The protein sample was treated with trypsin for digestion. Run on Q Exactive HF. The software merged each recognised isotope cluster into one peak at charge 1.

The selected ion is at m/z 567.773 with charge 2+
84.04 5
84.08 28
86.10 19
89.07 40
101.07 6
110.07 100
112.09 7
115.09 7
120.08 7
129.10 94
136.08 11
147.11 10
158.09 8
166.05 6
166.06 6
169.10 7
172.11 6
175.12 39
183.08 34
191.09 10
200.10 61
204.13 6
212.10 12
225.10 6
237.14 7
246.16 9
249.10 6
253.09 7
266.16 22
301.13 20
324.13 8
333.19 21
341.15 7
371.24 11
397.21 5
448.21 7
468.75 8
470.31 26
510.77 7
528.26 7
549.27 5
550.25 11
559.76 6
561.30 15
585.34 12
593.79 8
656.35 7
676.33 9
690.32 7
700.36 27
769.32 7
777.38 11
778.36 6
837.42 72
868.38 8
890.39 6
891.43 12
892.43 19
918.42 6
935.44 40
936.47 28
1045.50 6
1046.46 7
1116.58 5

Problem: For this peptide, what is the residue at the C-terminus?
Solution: Residue: arginine (R).

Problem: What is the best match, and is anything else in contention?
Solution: AQGTTDLDTGR [99%]

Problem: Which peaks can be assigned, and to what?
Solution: 175.12: y1, 333.19: y3, 448.21: y4, 561.30: y5, 676.33: y6, 777.38: y7, 935.44: y9, 200.10: b2, 158.09: y1-NH3, 918.42: y9-NH3, 183.08: b2-NH3, 341.15: b4-NH3, 172.11: a2, 84.04: immonium Q-NH3, 86.10: immonium L/I, 101.07: immonium Q, 112.09: immonium R-NH3

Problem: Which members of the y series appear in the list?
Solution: y1, y3, y4, y5, y6, y7 and y9.

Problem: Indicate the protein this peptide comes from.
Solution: Dihydrolipoyl dehydrogenase (lpd2, A0ABY3Z5H4), residues 345 to 355.

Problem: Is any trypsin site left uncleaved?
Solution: It has none.